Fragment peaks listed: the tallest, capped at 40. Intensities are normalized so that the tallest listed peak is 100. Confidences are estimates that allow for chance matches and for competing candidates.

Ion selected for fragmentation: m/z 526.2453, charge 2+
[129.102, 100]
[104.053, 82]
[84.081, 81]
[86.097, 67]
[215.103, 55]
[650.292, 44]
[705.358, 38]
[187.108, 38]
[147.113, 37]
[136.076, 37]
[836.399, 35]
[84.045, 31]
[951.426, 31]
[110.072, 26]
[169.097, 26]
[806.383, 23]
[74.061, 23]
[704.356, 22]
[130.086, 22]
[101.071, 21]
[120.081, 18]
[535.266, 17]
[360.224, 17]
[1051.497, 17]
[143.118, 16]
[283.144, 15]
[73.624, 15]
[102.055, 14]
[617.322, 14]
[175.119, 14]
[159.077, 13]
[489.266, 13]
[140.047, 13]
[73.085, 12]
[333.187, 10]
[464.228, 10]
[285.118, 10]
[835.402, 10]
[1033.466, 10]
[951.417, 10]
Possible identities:
- SGTGVDAMGTR (prob. 0.99)
PTMs: none; Chemical formula: C40H70N14O17S; Monoisotopic mass: 1050.4764 Da; Explained intensity: 21%; Bonds covered: 6 of 10; Protein: Zinc finger ZPR1-type domain-containing protein (NEMVEDRAFT_v1g186301, A7S6J5); Measured neutral mass: 1050.476 Da; Residues the ladder does not order: S1-T3, G4-V5, G9-T10
Assigned peaks: {"imm. T": 74.061, "imm. M": 104.053, "y1": 175.119, "b4-H2O": 285.118, "y3": 333.187, "y4": 464.228, "y5": 535.266, "y6": 650.292, "y8": 806.383}

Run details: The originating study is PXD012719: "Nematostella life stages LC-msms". This sample is of Nematostella vectensis origin. Digestion protease: trypsin. Spectrometer: Q Exactive. The peak lists were processed by MaxQuant, which moves fragments of known charge to their 1+ m/z.